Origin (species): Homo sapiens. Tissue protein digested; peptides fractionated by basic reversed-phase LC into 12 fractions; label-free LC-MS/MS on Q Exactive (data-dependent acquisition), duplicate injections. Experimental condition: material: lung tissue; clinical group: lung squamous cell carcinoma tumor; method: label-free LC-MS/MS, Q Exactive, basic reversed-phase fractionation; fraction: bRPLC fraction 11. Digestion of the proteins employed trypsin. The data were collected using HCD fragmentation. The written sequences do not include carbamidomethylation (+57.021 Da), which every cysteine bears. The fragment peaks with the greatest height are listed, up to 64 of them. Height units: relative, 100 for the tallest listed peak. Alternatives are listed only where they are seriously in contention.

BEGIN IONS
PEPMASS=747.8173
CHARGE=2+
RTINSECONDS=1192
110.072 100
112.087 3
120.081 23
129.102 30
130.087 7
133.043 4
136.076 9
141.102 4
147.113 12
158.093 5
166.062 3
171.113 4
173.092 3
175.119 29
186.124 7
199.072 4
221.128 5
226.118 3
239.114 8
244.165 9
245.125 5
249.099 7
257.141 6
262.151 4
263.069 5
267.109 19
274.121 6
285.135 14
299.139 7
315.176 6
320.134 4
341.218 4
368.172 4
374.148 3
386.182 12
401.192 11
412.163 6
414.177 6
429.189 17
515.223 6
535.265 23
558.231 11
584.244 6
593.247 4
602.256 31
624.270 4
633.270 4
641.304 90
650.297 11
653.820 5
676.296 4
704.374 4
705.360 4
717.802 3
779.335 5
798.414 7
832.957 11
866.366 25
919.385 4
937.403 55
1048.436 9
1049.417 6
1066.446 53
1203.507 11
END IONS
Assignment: [+43.0058]-TFHEASEDCISR
Est. probability: 99%
PTMs: carbamylation on the N-terminus; Molecular formula: C60H91N19O24S; Calculated mass: 1493.6205 Da; Precursor error: -0.3 ppm; Protein match: Tetranectin (CLEC3B, P05452); Location: 90-101; Species: Homo sapiens; Order not shown by the fragments: T1-F2, C9-I10
Peak annotations:
mz,ion
110.072,Imm-H
112.087,Imm-R-NH3
120.081,Imm-F
133.043,Imm-C(cam)
158.093,y1-NH3+
175.119,y1+
239.114,HE-CO internal
245.125,y2-NH3+
249.099,HE-H2O internal
257.141,FH-CO internal
262.151,y2+
267.109,HE internal
274.121,b2-H2O+
285.135,FH internal
401.192,a3+
414.177,FHE internal
429.189,b3+
535.265,y4+
558.231,b4+
593.247,y10-H2O++
602.256,y10++
633.270,y5-NH3+
650.297,y5+
779.335,y6+
866.366,y7+
919.385,y8-H2O+
937.403,y8+
1048.436,y9-H2O+
1049.417,y9-NH3+
1066.446,y9+
1203.507,y10+